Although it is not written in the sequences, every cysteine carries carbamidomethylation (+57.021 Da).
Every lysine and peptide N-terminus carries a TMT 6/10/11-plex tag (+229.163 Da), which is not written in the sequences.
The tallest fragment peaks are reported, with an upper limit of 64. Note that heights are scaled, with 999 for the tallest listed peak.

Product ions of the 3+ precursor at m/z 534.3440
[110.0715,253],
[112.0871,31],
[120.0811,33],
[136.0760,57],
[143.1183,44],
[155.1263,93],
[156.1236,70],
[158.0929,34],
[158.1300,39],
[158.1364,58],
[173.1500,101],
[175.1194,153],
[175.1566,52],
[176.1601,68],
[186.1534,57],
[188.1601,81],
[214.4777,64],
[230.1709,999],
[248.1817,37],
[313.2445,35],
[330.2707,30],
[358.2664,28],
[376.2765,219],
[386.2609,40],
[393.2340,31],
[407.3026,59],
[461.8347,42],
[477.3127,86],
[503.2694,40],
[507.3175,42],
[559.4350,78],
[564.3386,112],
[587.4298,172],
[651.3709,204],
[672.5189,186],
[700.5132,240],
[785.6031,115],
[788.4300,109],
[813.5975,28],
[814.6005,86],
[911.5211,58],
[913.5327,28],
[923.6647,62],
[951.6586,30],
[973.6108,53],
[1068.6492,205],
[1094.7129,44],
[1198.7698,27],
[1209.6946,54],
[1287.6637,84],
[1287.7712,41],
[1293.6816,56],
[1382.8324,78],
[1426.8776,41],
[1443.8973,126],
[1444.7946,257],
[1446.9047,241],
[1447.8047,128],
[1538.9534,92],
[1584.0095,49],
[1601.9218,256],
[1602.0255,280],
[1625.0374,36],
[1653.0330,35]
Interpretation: KLLHSGMK
Confidence: firm
Precursor mass error: -0.1 ppm
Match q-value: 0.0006
Protein: Bromodomain-containing protein 7 (BRD7, Q9NPI1)
Taxon: Homo sapiens
Residues whose order the peaks leave open: none
Annotation: cleaved tag at 230.17 | imm H at 110.07 | b2 at 700.51 | y1 at 376.28 | y4 at 651.37 | a2 at 672.52 | b1 at 587.43 | a3 at 785.60 | y3 at 564.34 | y5 at 788.43 | a1 at 559.44 | b3^2 at 407.30 | b6 at 1094.71 | y2 at 507.32 | b3 at 813.60 | y1-18 at 358.27

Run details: Sample organism: Homo sapiens. Sample conditions: strain: iPSC line with NKX2-1 GFP and SFTPC tdTomato reporters; material: iPSC-derived alveolar epithelial type 2 cells; genotype: doxycycline-inducible KRAS G12D in AAVS1; extract: whole proteome; tmt mix: doxycycline vs vehicle. Digestion was done with trypsin. Run on Q Exactive HF-X. Fragments with a clear isotope pattern were recalculated as singly charged ions.